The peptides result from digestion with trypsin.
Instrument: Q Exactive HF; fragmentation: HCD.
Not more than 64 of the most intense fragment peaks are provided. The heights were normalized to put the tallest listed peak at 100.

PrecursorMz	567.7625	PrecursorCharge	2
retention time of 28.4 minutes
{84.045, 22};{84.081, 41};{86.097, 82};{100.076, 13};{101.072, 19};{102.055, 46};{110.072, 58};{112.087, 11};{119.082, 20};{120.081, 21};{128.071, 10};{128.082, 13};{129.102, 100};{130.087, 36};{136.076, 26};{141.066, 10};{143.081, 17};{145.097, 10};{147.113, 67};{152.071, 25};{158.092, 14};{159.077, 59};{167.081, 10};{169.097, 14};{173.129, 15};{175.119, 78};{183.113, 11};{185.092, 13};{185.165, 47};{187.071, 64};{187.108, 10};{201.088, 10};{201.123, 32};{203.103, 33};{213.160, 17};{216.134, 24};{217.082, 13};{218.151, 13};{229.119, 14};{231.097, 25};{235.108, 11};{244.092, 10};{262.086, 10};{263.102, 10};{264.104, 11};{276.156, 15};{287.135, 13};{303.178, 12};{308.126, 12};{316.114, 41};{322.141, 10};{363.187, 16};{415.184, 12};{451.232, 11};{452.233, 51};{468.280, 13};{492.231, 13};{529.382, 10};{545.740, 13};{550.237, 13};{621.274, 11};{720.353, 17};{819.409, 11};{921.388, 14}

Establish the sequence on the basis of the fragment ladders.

The precursor ion (m/z 567.7625, charge 2+) has a neutral mass of 1133.510 Da.

The y series is read from the C-terminus and starts from water plus a proton (19.018):
y2 276.156: +257.138 = a mass that would fit E + K, or R + T
y3 363.187: +87.031 = S
y4 492.231: +129.044 = E
y5 621.274: +129.043 = E
y7 819.409: +198.135 = a gap consistent with V + V
Intact peptide (MH+) less the final y ion: 315.11 = a mass that would fit E + W

b series, N-terminal residue first, counted from a proton (1.007):
b ion 187.071: +186.064 = a mass that would fit W, or A + D, or E + G
b ion 316.114: +129.043 = E
b ion 415.184: +99.070 = V

Given the precursor mass, the b ion at 415.184 and the y ion at 621.274 break bonds that are 99.07 apart: V

Result: [gap 186.064]EVVEES[gap 257.138], incomplete where a mass is shown.

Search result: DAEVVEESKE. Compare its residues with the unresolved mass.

- DA: calculated 186.064, observed 186.064
- KE: calculated 257.138, observed 257.138
The whole peptide comes to 1133.509 Da, against 1133.510 measured.

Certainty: 99%
What each peak is: 187.071: b2, 159.077: a2, 102.055: imm. E, 316.114: b3, 84.081: imm. K-NH3, 84.045: imm. E-H2O, 363.187: y3, 276.156: y2, 492.231: y4, 415.184: b4, 621.274: y5, 819.409: y7